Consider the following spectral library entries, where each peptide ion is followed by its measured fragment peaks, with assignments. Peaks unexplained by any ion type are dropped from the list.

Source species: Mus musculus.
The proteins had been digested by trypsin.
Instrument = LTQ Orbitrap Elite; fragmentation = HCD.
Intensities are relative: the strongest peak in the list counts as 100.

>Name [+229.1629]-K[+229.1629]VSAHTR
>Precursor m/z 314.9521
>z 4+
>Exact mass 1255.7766
[110.071]=100 [imm. H]
[112.087]=6 [imm. R-NH3]
[158.092]=6 [y(1)-NH3]
[175.119]=28 [y(1)]
[198.111]=5 [y(3)-H2O++]
[207.117]=11 [y(3)++]
[209.104]=5 [int(AH)]
[230.170]=35 [intact tag]
[259.140]=7 [y(2)-NH3]
[276.167]=44 [y(2)]
[294.218]=26 [b(1)++]
[343.752]=16 [b(2)++]
[387.267]=31 [b(3)++]
[395.215]=6 [y(3)-H2O]
[413.226]=19 [y(3)]
[422.786]=6 [b(4)++]
[484.262]=6 [y(4)]
[571.296]=13 [y(5)]
Reliability: 99%

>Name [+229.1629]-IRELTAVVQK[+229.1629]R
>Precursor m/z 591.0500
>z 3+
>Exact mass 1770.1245
[112.087]=10 [imm. R-NH3]
[158.092]=7 [y(1)-NH3]
[175.119]=43 [y(1)]
[230.171]=100 [intact tag]
[315.259]=10 [a(1)]
[343.255]=7 [b(1)]
[457.286]=9 [b(6)++]
[506.821]=7 [b(7)++]
[515.348]=7 [y(2)-NH3]
[556.355]=7 [b(8)++]
[585.042]=15 [precursor-H2O+++]
[585.375]=40 [precursor-NH3+++]
[585.709]=54 [precursor-NH3+++ isotope]
[611.369]=7 [b(3)-NH3]
[643.413]=16 [y(3)-NH3]
[742.480]=10 [y(4)-NH3]
[759.500]=8 [y(4)]
[896.536]=10 [b(6)-NH3]
[913.571]=11 [b(6)]
[1012.641]=7 [b(7)]
Reliability: 99%